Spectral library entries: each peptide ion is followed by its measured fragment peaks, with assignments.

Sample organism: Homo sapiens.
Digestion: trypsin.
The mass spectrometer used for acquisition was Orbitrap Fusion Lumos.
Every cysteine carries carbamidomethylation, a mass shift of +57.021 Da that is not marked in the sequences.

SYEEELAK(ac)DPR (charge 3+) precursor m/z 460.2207
mz:129.102 int:24
mz:136.076 int:89 immonium Y
mz:171.112 int:15
mz:175.119 int:76 y1
mz:178.086 int:24
mz:188.071 int:16
mz:205.097 int:23
mz:213.087 int:13 internal-DP
mz:219.113 int:18
mz:223.108 int:477 a2
mz:231.097 int:23 internal-EE-CO
mz:233.091 int:14 b2-H2O
mz:241.082 int:32 internal-EE-H2O
mz:247.107 int:96
mz:251.102 int:40 b2
mz:254.161 int:16 y2-H2O
mz:255.145 int:30 y2-NH3
mz:259.092 int:36 internal-EE
mz:265.118 int:35 internal-YE-CO
mz:272.171 int:999 y2
mz:275.103 int:19 internal-YE-H2O
mz:286.139 int:14 internal-K(ac)D
mz:293.113 int:11 internal-YE
mz:315.165 int:10
mz:357.178 int:25 internal-AK(ac)D
mz:370.124 int:38 internal-EEE-H2O
mz:387.198 int:11 y3
mz:388.134 int:33 internal-EEE
mz:428.250 int:11
mz:450.747 int:17
mz:452.251 int:16
mz:462.266 int:21
mz:470.260 int:10 internal-LAK(ac)D
mz:483.209 int:19
mz:497.320 int:13
mz:529.714 int:12
mz:553.214 int:16
mz:554.341 int:17
mz:555.774 int:13 y9-H2O(2+)
mz:557.300 int:25 y4
mz:563.283 int:11
mz:571.367 int:11
mz:572.255 int:16
mz:581.293 int:18
mz:586.331 int:14
mz:591.310 int:34
mz:628.341 int:44 y5
mz:686.336 int:17
mz:692.323 int:11
mz:710.335 int:30
mz:728.345 int:14
mz:741.424 int:26 y6
mz:786.424 int:13
mz:797.368 int:31
mz:815.380 int:70
mz:821.368 int:41
mz:839.379 int:112
mz:857.389 int:39
mz:870.471 int:23 y7
mz:1002.438 int:10
mz:1003.443 int:10
Certainty: high, 90%

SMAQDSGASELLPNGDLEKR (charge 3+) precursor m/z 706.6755
mz:143.082 int:164
mz:175.119 int:30 y1
mz:183.077 int:16
mz:191.085 int:197 a2
mz:200.103 int:35 internal-AQ
mz:219.080 int:135 b2
mz:290.117 int:45 b3
mz:303.214 int:35 y2
mz:307.144 int:15
mz:315.130 int:26 internal-AQD
mz:330.166 int:25 internal-SEL
mz:442.157 int:18
mz:456.233 int:16 y8-NH3(2+)
mz:458.225 int:15
mz:464.746 int:175 y8(2+)
mz:521.289 int:34 y9(2+)
mz:527.247 int:18
mz:529.189 int:23
mz:545.259 int:23
mz:545.341 int:35 y4
mz:547.199 int:17
mz:606.615 int:23
mz:642.274 int:19
mz:660.284 int:41
mz:685.868 int:30 y12(2+)
mz:696.888 int:23
mz:697.387 int:24
mz:717.390 int:43 y6
mz:746.291 int:20
mz:749.898 int:34 y14(2+)
mz:754.374 int:17
mz:773.370 int:23
mz:788.341 int:19
mz:793.413 int:78 y15(2+)
mz:831.435 int:52 y7
mz:841.921 int:15 y16-H2O(2+)
mz:842.433 int:16
mz:850.927 int:159 y16(2+)
mz:856.544 int:19
mz:859.383 int:27
mz:901.417 int:18
mz:905.948 int:22 y17-H2O(2+)
mz:906.444 int:59 y17-NH3(2+)
mz:909.419 int:17
mz:911.460 int:54 y8-NH3
mz:914.956 int:57 y17(2+)
mz:928.485 int:999 y8
mz:929.352 int:49
mz:932.957 int:30
mz:941.469 int:16 y18-H2O(2+)
mz:941.966 int:20 y18-NH3(2+)
mz:946.356 int:36 b10-H2O
mz:950.474 int:195 y18(2+)
mz:964.367 int:34 b10
mz:972.466 int:17
mz:984.604 int:15
mz:1041.569 int:178 y9
mz:1042.435 int:32
mz:1059.444 int:15 b11-H2O
mz:1077.451 int:19 b11
mz:1154.651 int:66 y10
mz:1180.620 int:33
mz:1283.697 int:26 y11
mz:1370.729 int:55 y12
Certainty: very high, 99%